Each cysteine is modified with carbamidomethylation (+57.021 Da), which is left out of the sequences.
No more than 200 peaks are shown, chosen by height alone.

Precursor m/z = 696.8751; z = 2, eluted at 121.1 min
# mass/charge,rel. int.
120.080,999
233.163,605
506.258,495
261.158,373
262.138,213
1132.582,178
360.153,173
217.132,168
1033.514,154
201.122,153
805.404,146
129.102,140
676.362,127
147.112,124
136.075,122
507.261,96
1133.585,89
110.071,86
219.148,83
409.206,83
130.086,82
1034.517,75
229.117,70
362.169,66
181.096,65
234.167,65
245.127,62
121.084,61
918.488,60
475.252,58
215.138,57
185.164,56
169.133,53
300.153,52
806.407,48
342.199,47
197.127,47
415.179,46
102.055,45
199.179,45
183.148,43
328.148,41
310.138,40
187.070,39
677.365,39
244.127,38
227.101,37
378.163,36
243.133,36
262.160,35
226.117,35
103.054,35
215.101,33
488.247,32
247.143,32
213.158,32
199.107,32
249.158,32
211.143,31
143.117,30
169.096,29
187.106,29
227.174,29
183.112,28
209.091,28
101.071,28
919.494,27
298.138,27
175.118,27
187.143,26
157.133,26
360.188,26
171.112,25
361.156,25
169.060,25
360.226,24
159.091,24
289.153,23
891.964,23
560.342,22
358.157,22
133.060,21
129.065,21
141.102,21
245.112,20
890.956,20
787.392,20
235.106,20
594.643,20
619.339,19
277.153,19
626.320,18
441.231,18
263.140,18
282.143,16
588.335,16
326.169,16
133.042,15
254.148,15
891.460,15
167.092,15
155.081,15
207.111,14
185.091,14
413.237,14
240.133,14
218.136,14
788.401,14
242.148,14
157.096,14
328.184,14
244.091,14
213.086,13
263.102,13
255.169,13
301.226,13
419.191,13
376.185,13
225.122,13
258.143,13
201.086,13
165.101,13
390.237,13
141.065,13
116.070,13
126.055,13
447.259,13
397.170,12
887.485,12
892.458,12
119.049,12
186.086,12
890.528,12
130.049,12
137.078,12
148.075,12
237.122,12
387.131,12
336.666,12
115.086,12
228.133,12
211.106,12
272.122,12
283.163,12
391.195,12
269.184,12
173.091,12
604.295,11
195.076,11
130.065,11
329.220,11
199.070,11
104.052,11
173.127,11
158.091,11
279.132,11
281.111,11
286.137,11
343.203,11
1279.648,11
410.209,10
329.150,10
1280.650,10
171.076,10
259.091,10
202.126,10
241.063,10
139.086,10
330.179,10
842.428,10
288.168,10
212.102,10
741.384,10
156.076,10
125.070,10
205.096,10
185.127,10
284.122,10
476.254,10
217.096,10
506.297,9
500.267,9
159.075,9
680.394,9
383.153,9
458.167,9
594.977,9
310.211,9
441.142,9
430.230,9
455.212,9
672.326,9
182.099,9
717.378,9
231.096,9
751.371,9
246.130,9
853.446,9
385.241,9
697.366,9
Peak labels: y1 +K (147.11), y2 +D (262.14), y3 +F (409.21), y4 +P (506.26), y5 +L (619.34), y6 +G (676.36), y7 +E (805.40), y8 +I (918.49), y9 +D (1033.51), y10 +V (1132.58), y11 +F (1279.65), b2 +LF (261.16), b3 +V (360.23), b4 +D (475.25), b5 +I (588.34), b6 +E (717.38), b8 +GL (887.49), y1-H2O (129.10), y1-NH3 (130.09), y2-H2O (244.13), y2-NH3 (245.11), y3-H2O (391.20), y4-H2O (488.25), y7-H2O (787.39), a2 (233.16), a4 (447.26), a5 (560.34), internal GL-CO (143.12), internal EG-CO (159.08), internal EG-H2O (169.06), internal GL (171.11), internal LP-CO (183.15), internal EG (187.07), internal VD-CO (187.11), internal DI-CO (201.12), internal LP (211.14), internal VD (215.10), internal IE-CO (215.14), internal PF-CO (217.13), internal FV-CO (219.15), internal IE-H2O (225.12), internal DI (229.12), internal FD-CO (235.11), internal IE (243.13), internal PF (245.13), internal FV (247.14), internal FD (263.10), internal IEG-H2O (282.14), internal IEG (300.15), internal VDI (328.18), internal DIE (358.16), internal PFD (360.15), internal FVD (362.17), internal IEGL (413.24), internal DIEG (415.18), immonium E (102.06), immonium F (120.08), immonium F iso1 (121.08), internal DI-CO iso1 (202.13), internal PF-CO iso1 (218.14), a2 iso1 (234.17), internal PF iso1 (246.13), b2 iso1 (262.16), y2 iso1 (263.14), internal PFD iso1 (361.16), y3 iso1 (410.21), b4 iso1 (476.25), y4 iso1 (507.26), y6 iso1 (677.37), y7-H2O iso1 (788.40), y7 iso1 (806.41), y8 iso1 (919.49), y9 iso1 (1034.52), y10 iso1 (1133.59), y11 iso1 (1280.65)
Proposed peptides: {"LFVDIEGLPFDK": "very high"}
Modifications: none
Formula: C67H101N13O19
Theoretical neutral mass: 1391.7337 Da
Protein match: Alpha-1,4 glucan phosphorylase (bma-pygl-1, A0A0K0JKZ9)
Protein positions: 353-364
Taxon: Brugia malayi
Measured neutral mass: 1391.736 Da
Residues the ladder does not order: none

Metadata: Sample origin: Brugia malayi. Recorded for this sample: material: microfilariae; time: microfilariae; treatment: PNGase F deglycosylation in 18O water; extract: total tryptic peptides (no enrichment). The digesting enzyme was trypsin. Instrument = Q Exactive; fragmentation = HCD.